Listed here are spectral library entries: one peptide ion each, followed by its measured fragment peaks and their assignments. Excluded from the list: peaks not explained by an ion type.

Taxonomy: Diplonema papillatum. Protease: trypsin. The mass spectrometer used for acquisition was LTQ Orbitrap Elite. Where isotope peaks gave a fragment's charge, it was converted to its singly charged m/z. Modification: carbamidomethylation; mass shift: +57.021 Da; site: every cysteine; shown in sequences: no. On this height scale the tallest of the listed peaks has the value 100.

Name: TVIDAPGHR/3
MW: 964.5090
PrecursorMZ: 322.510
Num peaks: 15
173.129 100 a2
175.119 6 y1
185.166 19 internal VI-CO
201.125 32 b2
213.160 7 internal VI
229.120 33 internal ID
233.631 34 y4++
269.150 20 y5++
300.156 8 internal IDA
326.664 8 y6++
369.203 12 y3
466.255 44 y4
537.295 32 y5
652.320 69 y6
765.403 26 y7
Certainty: 99%